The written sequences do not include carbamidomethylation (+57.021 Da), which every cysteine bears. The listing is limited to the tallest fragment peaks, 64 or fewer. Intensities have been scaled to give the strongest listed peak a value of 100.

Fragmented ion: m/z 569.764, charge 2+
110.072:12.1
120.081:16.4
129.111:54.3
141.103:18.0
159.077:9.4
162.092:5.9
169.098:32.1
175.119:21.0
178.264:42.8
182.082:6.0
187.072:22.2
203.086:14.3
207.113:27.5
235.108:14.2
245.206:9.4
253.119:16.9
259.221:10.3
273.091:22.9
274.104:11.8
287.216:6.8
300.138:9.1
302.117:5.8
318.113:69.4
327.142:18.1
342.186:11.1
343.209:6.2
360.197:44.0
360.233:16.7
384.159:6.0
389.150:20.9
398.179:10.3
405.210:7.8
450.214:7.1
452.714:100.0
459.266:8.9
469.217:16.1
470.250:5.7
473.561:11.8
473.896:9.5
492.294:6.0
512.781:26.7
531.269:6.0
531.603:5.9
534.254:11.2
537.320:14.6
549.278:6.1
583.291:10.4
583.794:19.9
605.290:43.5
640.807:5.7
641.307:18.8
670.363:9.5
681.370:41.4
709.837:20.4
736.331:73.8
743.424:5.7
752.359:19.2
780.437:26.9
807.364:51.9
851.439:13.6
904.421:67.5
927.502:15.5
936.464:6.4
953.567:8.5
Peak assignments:
120.081	imm(F)
175.119	y1
207.113	a2
235.108	b2
300.138	internal PAM
405.210	y3
452.714	y8^2
534.254	y4
605.290	y5
736.331	y6
807.364	y7
904.421	y8
Candidate: FSPAMAETER
Confidence in the match: 99%
Could also be: none
PTMs: none; Intensity explained: 34%; Cleavages seen: 7 of 9; Protein: Glycerol kinase (glpKb, Q2K1V6); Location: 470-479; Taxon: Rhizobium etli; Residues the ladder does not order: F1-S2, T8-E9

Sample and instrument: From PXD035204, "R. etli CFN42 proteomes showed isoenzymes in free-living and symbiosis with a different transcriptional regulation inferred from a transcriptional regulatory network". The sample was sourced from Rhizobium etli CFN 42. Recorded for this sample: strain: CFN42; material: free-living cells; setting: free-living culture; time: 6 h growth; medium: minimal medium with ammonium chloride and succinate. Proteins were subjected to digestion with trypsin. Fragment spectra were generated by HCD and measured on LTQ.